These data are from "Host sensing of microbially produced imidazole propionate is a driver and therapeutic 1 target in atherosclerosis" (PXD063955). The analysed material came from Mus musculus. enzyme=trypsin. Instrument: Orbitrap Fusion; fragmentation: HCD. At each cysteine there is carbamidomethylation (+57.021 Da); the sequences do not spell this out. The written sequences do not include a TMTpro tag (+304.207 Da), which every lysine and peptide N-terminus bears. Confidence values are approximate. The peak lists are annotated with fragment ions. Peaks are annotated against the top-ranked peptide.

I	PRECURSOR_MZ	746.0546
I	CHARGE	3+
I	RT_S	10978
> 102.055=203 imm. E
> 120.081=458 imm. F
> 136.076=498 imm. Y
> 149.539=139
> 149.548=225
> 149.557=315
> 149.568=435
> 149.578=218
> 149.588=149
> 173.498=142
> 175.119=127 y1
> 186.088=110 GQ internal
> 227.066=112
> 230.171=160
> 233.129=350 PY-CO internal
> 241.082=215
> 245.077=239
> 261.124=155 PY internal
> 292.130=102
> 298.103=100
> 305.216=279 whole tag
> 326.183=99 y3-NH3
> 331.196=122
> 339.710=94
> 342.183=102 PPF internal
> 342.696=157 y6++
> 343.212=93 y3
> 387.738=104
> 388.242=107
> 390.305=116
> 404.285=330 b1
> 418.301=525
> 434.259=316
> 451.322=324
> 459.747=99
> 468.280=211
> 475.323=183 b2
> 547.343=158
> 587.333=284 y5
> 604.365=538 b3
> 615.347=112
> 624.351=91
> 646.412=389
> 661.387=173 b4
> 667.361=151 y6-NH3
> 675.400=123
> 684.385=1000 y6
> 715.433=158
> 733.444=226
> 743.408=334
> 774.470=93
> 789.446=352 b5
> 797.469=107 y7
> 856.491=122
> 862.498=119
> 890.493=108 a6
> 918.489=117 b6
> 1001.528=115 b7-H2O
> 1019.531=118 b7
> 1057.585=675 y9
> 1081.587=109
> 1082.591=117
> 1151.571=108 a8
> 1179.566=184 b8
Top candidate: VAEGQETCPYLPPFPAR
Confidence: confident, 99%
Elemental formula: C95[13C]7H155N23[15N]2O29S
Calculated mass: 2235.1319 Da
Error: +4.5 ppm
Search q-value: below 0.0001
From protein: Large ribosomal subunit protein mL38 (Mrpl38, Q8K2M0)
Protein's organism: Mus musculus